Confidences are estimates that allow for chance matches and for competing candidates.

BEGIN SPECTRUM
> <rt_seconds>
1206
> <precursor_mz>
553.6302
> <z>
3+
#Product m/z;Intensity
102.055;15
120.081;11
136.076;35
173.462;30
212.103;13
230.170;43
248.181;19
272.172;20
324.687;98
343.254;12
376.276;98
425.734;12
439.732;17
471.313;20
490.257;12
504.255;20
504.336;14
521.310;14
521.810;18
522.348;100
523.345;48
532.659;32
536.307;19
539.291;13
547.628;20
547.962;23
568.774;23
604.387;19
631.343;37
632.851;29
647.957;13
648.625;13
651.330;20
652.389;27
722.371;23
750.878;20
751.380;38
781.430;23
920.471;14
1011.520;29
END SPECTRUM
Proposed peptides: {"[+229.1629]-RFDTEEEFK[+229.1629]": "99%"}
Cleavages seen: 5 of 8
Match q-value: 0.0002
From protein: Arginine--tRNA ligase, cytoplasmic (RARS1, P54136)
Observed mass: 1657.869 Da
Fragment matches:
| m/z | ion |
|---|---|
| 102.055 | imm(E) |
| 120.081 | imm(F) |
| 230.170 | whole tag |
| 324.687 | b3 2+ |
| 376.276 | y1 |
| 439.732 | b5 2+ |
| 504.255 | b6 2+ |
| 523.345 | y2 |
| 547.628 | parent-H2O 3+ |
| 547.962 | parent-H2O 3+ isotope |
| 568.774 | b7 2+ |
| 631.343 | b3-NH3 |
| 652.389 | y3 |
| 781.430 | y4 |
| 1011.520 | y6 |

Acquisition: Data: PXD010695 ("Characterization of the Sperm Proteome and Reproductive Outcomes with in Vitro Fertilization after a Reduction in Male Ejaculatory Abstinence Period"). Derived from Homo sapiens. Sample details: material: sperm from semen; clinical group: normal. Proteolytic enzyme: trypsin. Peptides were fragmented with HCD and the spectra were recorded on Orbitrap Fusion.